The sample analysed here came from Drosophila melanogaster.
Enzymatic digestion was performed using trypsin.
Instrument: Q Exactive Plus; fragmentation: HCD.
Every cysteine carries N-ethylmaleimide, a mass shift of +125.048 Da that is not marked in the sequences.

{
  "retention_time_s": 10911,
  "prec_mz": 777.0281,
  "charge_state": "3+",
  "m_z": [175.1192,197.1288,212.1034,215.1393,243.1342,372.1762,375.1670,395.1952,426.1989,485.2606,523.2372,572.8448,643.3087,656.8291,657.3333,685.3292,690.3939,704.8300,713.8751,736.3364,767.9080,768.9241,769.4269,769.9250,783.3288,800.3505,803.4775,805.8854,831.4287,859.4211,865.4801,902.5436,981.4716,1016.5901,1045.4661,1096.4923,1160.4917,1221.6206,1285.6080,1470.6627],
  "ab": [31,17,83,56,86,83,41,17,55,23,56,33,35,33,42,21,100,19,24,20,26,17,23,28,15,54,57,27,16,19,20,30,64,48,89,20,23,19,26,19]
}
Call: LEEIPNYPNVDPFNYETM(ox)K
Conf.: 0.90
Could also be: none found
Calculated mass: 2328.0620 Da | Precursor mass error: +0.2 ppm | Bond coverage: 7 of 18 | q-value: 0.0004 | Source protein: Serine/threonine-protein phosphatase 4 regulatory subunit 2 (PPP4R2r, Q9W2U4) | Organism: Drosophila melanogaster
Marked peaks: y8 = 1045.47, b2 = 243.13, b3 = 372.18, y8-CH4SO = 981.47, y8++ = 523.24, a2 = 215.14, int(PNVD) = 426.20, int(PNY) = 375.17, b4 = 485.26, y9 = 1160.49, int(PNYPNV) = 685.33, y9-CH4SO = 1096.49, y12 = 1470.66, b7 = 859.42, y3 = 395.20, a7 = 831.43, y6-H2O = 783.33